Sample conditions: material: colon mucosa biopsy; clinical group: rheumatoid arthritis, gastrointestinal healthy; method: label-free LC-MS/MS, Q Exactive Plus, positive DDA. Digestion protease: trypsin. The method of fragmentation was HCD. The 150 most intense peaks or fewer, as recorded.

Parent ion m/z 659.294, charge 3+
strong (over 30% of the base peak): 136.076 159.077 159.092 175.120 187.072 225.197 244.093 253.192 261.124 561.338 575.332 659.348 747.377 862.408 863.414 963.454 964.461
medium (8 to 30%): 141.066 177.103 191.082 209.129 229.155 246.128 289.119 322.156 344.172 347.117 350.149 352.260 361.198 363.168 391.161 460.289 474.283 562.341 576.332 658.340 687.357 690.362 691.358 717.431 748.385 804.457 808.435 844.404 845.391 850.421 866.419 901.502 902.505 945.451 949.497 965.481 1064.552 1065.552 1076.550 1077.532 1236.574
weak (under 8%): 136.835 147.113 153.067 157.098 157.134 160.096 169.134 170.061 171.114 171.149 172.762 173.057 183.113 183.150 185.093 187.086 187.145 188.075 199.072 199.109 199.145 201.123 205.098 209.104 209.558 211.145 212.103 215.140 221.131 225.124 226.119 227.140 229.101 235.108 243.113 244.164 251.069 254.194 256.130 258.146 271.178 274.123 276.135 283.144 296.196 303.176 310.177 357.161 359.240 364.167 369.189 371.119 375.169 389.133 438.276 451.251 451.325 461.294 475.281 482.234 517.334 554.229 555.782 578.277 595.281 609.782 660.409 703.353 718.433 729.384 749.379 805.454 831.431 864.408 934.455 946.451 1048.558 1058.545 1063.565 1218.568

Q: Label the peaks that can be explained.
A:
ion	m/z
immonium Y	136.076
a2	159.077
immonium W	159.092
immonium W M+1	160.096
internal-N[+0.9840]G	173.057
y1	175.120
internal-GF-CO	177.103
b2	187.072
internal-LT-CO	187.145
b2 M+1	188.075
internal-GF	205.098
internal-LT	215.140
b3	244.093
internal-C[+57.0215]L-CO	246.128
internal-C[+57.0215]L	274.123
internal-AGF	276.135
internal-YW-CO	322.156
y2-NH3	344.172
internal-WC[+57.0215]	347.117
internal-YW	350.149
internal-C[+57.0215]LT-H2O	357.161
y2	361.198
a4	363.168
internal-C[+57.0215]LT	375.169
internal-TN[+0.9840]GD	389.133
b4	391.161
y3	474.283
y8²⁺	482.234
b5	554.229
y4	575.332
y4 M+1	576.332
y10-H2O²⁺	609.782
y5	690.362
y6	747.377
y6 M+1	748.385
y7-H2O	844.404
y7-NH3	845.391
y7	862.408
y7 M+1	863.414
y8-H2O	945.451
y8-H2O M+1	946.451
y8	963.454
y8 M+1	964.461
y9	1076.550
y10-H2O	1218.568
y10	1236.574

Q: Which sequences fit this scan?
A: DAGFYWC[+57.0215]LTN[+0.9840]GDTLWR
Probability correct: 0.99

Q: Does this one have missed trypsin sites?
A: No.